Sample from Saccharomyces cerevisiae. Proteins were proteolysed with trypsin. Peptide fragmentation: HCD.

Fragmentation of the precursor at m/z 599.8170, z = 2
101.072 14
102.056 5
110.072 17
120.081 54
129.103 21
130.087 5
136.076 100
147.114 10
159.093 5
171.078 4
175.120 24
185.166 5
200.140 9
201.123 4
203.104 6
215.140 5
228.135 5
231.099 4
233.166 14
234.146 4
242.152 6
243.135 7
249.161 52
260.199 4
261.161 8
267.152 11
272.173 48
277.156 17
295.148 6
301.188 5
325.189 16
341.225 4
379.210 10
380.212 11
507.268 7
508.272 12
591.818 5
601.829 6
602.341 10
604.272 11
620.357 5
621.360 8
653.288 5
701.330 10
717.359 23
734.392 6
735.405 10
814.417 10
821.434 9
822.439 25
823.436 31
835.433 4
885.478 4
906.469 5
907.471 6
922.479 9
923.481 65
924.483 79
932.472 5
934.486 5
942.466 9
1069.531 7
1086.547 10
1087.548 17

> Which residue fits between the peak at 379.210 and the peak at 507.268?
Measured gap 128.058 versus residue mass 128.059: a match to glutamine (Q).

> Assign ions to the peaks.
101.07	imm(Q)
120.08	imm(F)
136.08	imm(Y)
175.12	y(1)
249.16	a(2)
277.16	b(2)
379.21	y(3)
507.27	y(4)
620.36	y(5)
717.36	y(6)-17
734.39	y(6)
821.43	y(7)
922.48	y(8)

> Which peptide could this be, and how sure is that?
LYTSNLQGFR (confident, 99%)

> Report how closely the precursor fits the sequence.
The mass error is +4.4 ppm, as the calculated m/z is 599.8144.